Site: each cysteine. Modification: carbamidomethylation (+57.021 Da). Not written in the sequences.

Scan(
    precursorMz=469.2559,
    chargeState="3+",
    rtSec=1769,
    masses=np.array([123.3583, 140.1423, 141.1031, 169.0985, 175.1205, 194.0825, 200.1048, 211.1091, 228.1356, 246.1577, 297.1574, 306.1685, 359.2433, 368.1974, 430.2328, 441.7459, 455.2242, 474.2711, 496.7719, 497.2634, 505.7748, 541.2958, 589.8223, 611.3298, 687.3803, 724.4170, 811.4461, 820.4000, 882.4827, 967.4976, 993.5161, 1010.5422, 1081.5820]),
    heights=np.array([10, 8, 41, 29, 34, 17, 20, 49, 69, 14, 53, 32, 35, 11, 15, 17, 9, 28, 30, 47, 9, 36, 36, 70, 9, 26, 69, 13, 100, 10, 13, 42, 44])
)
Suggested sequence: VQPAQASLHDIAR - firm, 99%
Error: -1.1 ppm | Matched intensity: 92% | Source protein: Unconventional myosin-IXa-like isoform X1 (LOC113503375, A0A7E5WK61) | Species: Trichoplusia ni | Neutral mass: 1404.746 Da | Order not fixed by the main ion series: V1-Q2
Ions assigned: 141.10: int. PA-CO, 169.10: int. PA, 175.12: y1, 200.10: int. AQ, 211.11: b2-NH3, 228.14: b2, 246.16: y2, 297.16: int. QPA, 306.17: y5^2, 359.24: y3, 368.20: int. PAQA, 441.75: y8^2, 455.22: int. PAQAS, 474.27: y4, 496.77: y9-H2O^2, 497.26: y9-NH3^2, 505.77: y9^2, 541.30: y10^2, 589.82: y11^2, 611.33: y5, 724.42: y6, 811.45: y7, 882.48: y8, 993.52: y9-NH3, 1010.54: y9, 1081.58: y10

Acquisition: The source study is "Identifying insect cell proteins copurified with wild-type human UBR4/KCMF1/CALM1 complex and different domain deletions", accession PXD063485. Biological source: Trichoplusia ni. Recorded for this sample: strain: High Five cells; material: purified recombinant human UBR4/KCMF1/CALM1 complex with copurified insect proteins; extract: HisTrap affinity and size-exclusion purification. Cleavage enzyme: trypsin. Fragmentation: HCD; instrument: Orbitrap Exploris 480.